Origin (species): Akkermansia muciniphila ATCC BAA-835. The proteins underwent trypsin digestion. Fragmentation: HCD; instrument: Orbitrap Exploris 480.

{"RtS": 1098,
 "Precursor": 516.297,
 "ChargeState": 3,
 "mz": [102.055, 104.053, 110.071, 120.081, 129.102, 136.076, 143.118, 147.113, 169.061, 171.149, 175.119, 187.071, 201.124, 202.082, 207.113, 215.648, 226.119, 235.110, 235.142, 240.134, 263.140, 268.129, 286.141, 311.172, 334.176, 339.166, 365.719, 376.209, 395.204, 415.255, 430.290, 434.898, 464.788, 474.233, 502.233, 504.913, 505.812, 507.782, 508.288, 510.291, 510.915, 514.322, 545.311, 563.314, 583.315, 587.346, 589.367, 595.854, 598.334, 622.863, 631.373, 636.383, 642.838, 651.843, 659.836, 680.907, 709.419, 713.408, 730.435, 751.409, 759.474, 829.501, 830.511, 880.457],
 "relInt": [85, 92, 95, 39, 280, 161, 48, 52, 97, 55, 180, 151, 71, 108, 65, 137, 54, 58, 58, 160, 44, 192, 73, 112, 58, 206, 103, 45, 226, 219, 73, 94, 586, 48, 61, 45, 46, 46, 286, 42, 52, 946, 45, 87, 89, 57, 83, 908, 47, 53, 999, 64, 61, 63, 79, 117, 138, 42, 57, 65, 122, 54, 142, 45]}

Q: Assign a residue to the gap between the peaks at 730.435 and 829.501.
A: Measured gap 99.066 versus residue mass 99.068: a match to valine (V).

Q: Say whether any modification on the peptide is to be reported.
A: No modifications to list.

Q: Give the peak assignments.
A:
- a1, 102.055
- Imm-Y, 136.076
- b2-H2O, 169.061
- y1, 175.119
- b2, 187.071
- y3++, 215.648
- int(YV-CO), 235.142
- int(YV), 263.140
- b3-H2O, 268.129
- b3, 286.141
- int(VAY), 334.176
- b4-H2O, 339.166
- y6++, 365.719
- y7++, 415.255
- y3, 430.290
- y8++, 464.788
- b5-H2O, 502.233
- y9-NH3++, 505.812
- precursor-H2O+++, 510.291
- y9++, 514.322
- y4, 545.311
- y10-NH3++, 587.346
- y10++, 595.854
- y11-NH3++, 622.863
- y11++, 631.373
- y12++, 680.907
- y13++, 709.419
- y6-NH3, 713.408
- y6, 730.435
- y7, 829.501

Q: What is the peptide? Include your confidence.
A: EGVAYVVVGKDVRR, probability 0.99
Apparently also in the isolation window: MNHTALEDKLGYR, charge 3, m/z 516.59; its peaks: y3 395.204, y4 508.288, y5 636.383, y6 751.409, y7 880.457